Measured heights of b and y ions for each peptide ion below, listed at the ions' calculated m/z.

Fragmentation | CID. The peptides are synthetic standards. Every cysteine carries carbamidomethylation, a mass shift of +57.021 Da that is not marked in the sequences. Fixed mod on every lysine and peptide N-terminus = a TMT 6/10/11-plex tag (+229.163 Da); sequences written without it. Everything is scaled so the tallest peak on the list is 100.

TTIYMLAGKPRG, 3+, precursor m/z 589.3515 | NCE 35
moz: 232.140 height: 2 label: y2
moz: 329.193 height: 16 label: y3
moz: 331.218 height: 10 label: b1
moz: 343.729 height: 13 label: y4(2+)
moz: 372.240 height: 6 label: y5(2+)
moz: 407.758 height: 13 label: y6(2+)
moz: 432.266 height: 11 label: b2
moz: 464.301 height: 21 label: y7(2+)
moz: 529.821 height: 10 label: y8(2+)
moz: 545.350 height: 43 label: b3
moz: 611.352 height: 24 label: y9(2+)
moz: 667.894 height: 17 label: y10(2+)
moz: 686.451 height: 5 label: y4
moz: 708.413 height: 62 label: b4
moz: 718.418 height: 59 label: y11(2+)
moz: 719.431 height: 100 label: b9(2+)
moz: 743.473 height: 33 label: y5
moz: 767.957 height: 5 label: b10(2+)
moz: 814.510 height: 40 label: y6
moz: 839.453 height: 49 label: b5
moz: 927.594 height: 16 label: y7
moz: 952.538 height: 10 label: b6
moz: 1023.575 height: 8 label: b7
moz: 1058.634 height: 10 label: y8
moz: 1080.596 height: 3 label: b8
moz: 1221.698 height: 6 label: y9

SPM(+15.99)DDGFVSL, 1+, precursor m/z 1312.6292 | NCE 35
moz: 561.290 height: 2 label: b3
moz: 676.317 height: 49 label: b4
moz: 791.344 height: 79 label: b5
moz: 848.366 height: 8 label: b6
moz: 995.434 height: 52 label: b7
moz: 996.434 height: 57 label: y9
moz: 1094.503 height: 100 label: b8
moz: 1181.535 height: 42 label: b9

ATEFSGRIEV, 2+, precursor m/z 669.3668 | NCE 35
moz: 301.207 height: 8 label: b1
moz: 402.255 height: 15 label: b2
moz: 468.743 height: 15 label: y8(2+)
moz: 489.764 height: 54 label: b7(2+)
moz: 531.298 height: 46 label: b3
moz: 546.306 height: 38 label: b8(2+)
moz: 573.336 height: 23 label: y5
moz: 610.827 height: 100 label: b9(2+)
moz: 678.366 height: 8 label: b4
moz: 765.398 height: 15 label: b5
moz: 807.436 height: 31 label: y7
moz: 822.419 height: 8 label: b6
moz: 936.479 height: 15 label: y8
moz: 1037.526 height: 15 label: y9

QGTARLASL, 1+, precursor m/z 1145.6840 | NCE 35
moz: 358.229 height: 15 label: b1
moz: 415.250 height: 9 label: b2
moz: 516.298 height: 23 label: b3
moz: 559.356 height: 14 label: y5
moz: 587.335 height: 25 label: b4
moz: 630.393 height: 16 label: y6
moz: 731.441 height: 3 label: y7
moz: 743.436 height: 72 label: b5
moz: 788.462 height: 20 label: y8
moz: 856.520 height: 17 label: b6
moz: 927.557 height: 28 label: b7
moz: 1014.589 height: 100 label: b8

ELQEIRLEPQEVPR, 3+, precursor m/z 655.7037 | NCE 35
moz: 272.172 height: 2 label: y2
moz: 359.213 height: 3 label: b1
moz: 363.201 height: 2 label: y6(2+)
moz: 371.240 height: 11 label: y3
moz: 472.297 height: 4 label: b2
moz: 500.283 height: 9 label: y4
moz: 556.337 height: 4 label: b7(2+)
moz: 562.315 height: 1 label: y9(2+)
moz: 600.355 height: 8 label: b3
moz: 618.857 height: 100 label: y10(2+)
moz: 620.859 height: 26 label: b8(2+)
moz: 628.341 height: 2 label: y5
moz: 683.378 height: 1 label: y11(2+)
moz: 725.394 height: 30 label: y6
moz: 729.398 height: 43 label: b4
moz: 733.414 height: 7 label: b10(2+)
moz: 747.407 height: 2 label: y12(2+)
moz: 797.936 height: 38 label: b11(2+)
moz: 803.949 height: 8 label: y13(2+)
moz: 842.482 height: 3 label: b5
moz: 847.470 height: 15 label: b12(2+)
moz: 854.437 height: 3 label: y7
moz: 895.996 height: 5 label: b13(2+)
moz: 967.521 height: 6 label: y8
moz: 1240.710 height: 1 label: b8

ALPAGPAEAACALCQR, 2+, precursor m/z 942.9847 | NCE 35
moz: 301.207 height: 18 label: b1
moz: 414.291 height: 40 label: b2
moz: 463.208 height: 3 label: y3
moz: 511.344 height: 2 label: b3
moz: 576.292 height: 3 label: y4
moz: 582.381 height: 9 label: b4
moz: 623.787 height: 1 label: y11(2+)
moz: 639.403 height: 11 label: b5
moz: 647.329 height: 4 label: y5
moz: 736.456 height: 12 label: b6
moz: 807.360 height: 9 label: y6
moz: 878.397 height: 9 label: y7
moz: 949.434 height: 13 label: y8
moz: 1007.572 height: 4 label: b9
moz: 1078.477 height: 8 label: y9
moz: 1149.514 height: 2 label: y10
moz: 1238.640 height: 3 label: b11
moz: 1246.567 height: 16 label: y11
moz: 1303.588 height: 16 label: y12
moz: 1309.677 height: 3 label: b12
moz: 1374.625 height: 5 label: y13
moz: 1422.761 height: 4 label: b13
moz: 1471.678 height: 100 label: y14
moz: 1582.792 height: 1 label: b14
moz: 1584.762 height: 10 label: y15
moz: 1710.850 height: 3 label: b15